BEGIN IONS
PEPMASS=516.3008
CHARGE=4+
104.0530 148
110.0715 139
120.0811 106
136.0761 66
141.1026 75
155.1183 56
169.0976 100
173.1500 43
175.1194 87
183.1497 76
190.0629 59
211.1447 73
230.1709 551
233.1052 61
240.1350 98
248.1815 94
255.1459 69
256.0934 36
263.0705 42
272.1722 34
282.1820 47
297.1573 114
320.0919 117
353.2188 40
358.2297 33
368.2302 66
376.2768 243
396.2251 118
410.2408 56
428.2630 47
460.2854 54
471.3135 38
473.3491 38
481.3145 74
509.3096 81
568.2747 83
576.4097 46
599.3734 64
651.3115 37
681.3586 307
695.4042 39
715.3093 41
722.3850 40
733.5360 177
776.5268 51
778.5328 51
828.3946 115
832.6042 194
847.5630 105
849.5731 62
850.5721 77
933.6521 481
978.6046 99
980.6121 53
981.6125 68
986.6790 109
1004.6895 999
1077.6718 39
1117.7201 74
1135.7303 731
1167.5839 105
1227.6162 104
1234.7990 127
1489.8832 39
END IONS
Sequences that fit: {"LPAAGVGDM(+15.99)VMATVK(+229.16)K(+229.16)": "99%"}
PTMs: oxidation on M9, a TMT 6/10/11-plex tag on K15 and a TMT 6/10/11-plex tag on K16
Elemental formula: C85[13C]8H162N20[15N]2O25S2
Mass error: +0.4 ppm
Intensity explained: 70%
From protein: Large ribosomal subunit protein uL14 (RPL23, P62829)
Residues: 52-67
Organism: Homo sapiens
Observed mass: 2061.174 Da
Order not shown by the fragments: L1-P2, G7-D8
Fragment assignments: {"y(1)": 376.2768, "y(2)": 733.5360, "y(3)": 832.6042, "y(4)": 933.6521, "y(5)": 1004.6895, "y(6)": 1135.7303, "y(7)": 1234.7990, "b(2)": 211.1447, "b(3)": 282.1820, "b(4)": 353.2188, "b(5)": 410.2408, "b(6)": 509.3096, "b(8)": 681.3586, "b(9)": 828.3946, "y(5)-H2O": 986.6790, "y(6)-H2O": 1117.7201, "y(10)-CH4SO": 1489.8832, "a(2)": 183.1497, "a(6)": 481.3145, "PA-CO internal": 141.1026, "PA internal": 169.0976, "PAA internal": 240.1350, "DM(+15.99) internal": 263.0705, "PAAG internal": 297.1573, "GDM(+15.99) internal": 320.0919, "PAAGV internal": 396.2251, "imm(M)": 104.0530, "whole tag": 230.1709}

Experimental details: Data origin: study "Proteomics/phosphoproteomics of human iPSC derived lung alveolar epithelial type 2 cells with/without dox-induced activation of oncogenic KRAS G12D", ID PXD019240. The biological material was derived from Homo sapiens. Recorded for this sample: strain: iPSC line with NKX2-1 GFP and SFTPC tdTomato reporters; material: iPSC-derived alveolar epithelial type 2 cells; genotype: doxycycline-inducible KRAS G12D in AAVS1; extract: whole proteome; tmt mix: doxycycline vs vehicle. The proteins were cleaved with trypsin. Mass spectrometer: Q Exactive HF-X. Processing: isotope clusters collapsed and converted to charge 1; other peaks left as measured.